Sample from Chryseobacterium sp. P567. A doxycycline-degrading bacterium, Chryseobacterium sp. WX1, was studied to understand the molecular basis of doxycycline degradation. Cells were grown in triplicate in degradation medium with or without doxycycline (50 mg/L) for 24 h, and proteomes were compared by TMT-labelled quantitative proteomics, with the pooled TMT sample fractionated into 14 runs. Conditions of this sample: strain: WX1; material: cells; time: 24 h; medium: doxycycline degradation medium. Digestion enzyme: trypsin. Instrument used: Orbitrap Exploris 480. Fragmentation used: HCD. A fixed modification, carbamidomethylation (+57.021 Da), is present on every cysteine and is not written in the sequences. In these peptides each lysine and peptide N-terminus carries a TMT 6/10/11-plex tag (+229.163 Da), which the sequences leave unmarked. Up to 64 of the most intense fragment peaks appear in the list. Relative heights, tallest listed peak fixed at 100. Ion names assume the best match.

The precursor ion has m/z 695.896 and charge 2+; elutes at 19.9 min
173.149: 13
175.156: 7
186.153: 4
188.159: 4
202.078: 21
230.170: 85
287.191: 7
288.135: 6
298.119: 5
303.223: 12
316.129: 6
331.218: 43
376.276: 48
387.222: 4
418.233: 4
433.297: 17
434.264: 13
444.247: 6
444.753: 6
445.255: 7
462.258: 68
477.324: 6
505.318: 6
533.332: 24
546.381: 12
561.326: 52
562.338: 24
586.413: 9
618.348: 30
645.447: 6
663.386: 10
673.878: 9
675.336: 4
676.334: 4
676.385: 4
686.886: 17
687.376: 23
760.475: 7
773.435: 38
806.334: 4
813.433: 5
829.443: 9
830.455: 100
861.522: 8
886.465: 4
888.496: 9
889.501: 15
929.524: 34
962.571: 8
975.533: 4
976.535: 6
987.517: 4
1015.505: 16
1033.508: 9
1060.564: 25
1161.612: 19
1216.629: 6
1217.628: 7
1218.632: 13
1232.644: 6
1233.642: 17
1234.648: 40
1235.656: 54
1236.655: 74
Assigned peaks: [(376.276, "y1"), (505.318, "y2"), (562.338, "y3"), (676.385, "y4"), (773.435, "y5"), (387.222, "y5 2+"), (830.455, "y6"), (929.524, "y7"), (1060.564, "y8"), (331.218, "b1"), (462.258, "b2"), (561.326, "b3"), (618.348, "b4"), (829.443, "b6"), (886.465, "b7"), (1015.505, "b8"), (813.433, "y6-NH3"), (444.247, "b2-H2O"), (303.223, "a1"), (434.264, "a2"), (533.332, "a3"), (987.517, "a8"), (686.886, "parent-H2O 2+"), (687.376, "parent-NH3 2+"), (230.170, "whole tag")]
Interpretation: TMVGPNGEK, probability 0.90
Modified residues: only the fixed ones
Calculated mass: 1389.7692 Da
From protein: SRPBCC domain-containing protein (EU348_17765, A0A411DRB8)
Location: 66-74
Neutral mass: 1389.777 Da
Peptide ends: one end was not made by the enzyme
Residues the ladder does not order: none